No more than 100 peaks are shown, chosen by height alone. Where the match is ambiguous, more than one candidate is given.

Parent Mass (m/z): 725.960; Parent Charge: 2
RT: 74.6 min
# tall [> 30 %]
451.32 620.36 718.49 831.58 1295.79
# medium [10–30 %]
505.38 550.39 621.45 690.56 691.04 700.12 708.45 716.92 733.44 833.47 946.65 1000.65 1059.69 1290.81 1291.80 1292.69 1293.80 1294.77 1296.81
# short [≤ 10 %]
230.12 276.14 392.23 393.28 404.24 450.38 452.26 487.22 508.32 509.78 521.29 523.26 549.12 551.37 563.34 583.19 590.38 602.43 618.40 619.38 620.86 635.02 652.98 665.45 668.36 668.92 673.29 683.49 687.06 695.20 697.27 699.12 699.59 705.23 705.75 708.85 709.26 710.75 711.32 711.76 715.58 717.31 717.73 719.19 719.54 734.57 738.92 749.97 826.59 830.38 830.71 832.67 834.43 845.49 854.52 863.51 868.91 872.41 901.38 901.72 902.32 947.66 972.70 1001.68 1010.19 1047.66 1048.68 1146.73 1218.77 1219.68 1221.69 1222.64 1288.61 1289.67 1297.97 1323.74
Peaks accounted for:
451.32  y_1
550.39  y_2
621.45  y_3
718.49  y_4
831.58  y_5
946.65  y_6
1059.69  y_7
392.23  b_1
505.38  b_2
620.36  b_3
733.44  b_4
830.38  b_5
1000.65  b_7
602.43  b_3-H2O
716.92  precursor-H2O++
393.28  b_1 isotope
452.26  y_1 isotope
551.37  y_2 isotope
734.57  b_4 isotope
832.67  y_5 isotope
947.66  y_6 isotope
1001.68  b_7 isotope
Best hit: [+304.2071]-SLDLPAVK[+304.2071], 0.99
Modifications: a TMTpro tag on the N-terminus and a TMTpro tag on K8
Chemical formula: C54[13C]14H117N11[15N]4O18
Intensity explained: 48%
Bonds covered: 7 of 7
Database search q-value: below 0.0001
Protein match: Catalase-peroxidase (katG, A0A291Q0V3)
Residues: 71-78
Measured neutral mass: 1449.905 Da
Order not shown by the fragments: none

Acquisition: The sample material stems from Streptomyces formicae. Conditions of this sample: material: whole-cell biomass; medium: SFM agar; time: 5 days growth. The protein sample was treated with trypsin for digestion. Instrument used: Orbitrap Eclipse. Fragmentation used: CID. Fragment masses are of low resolution, good to about 0.5 m/z.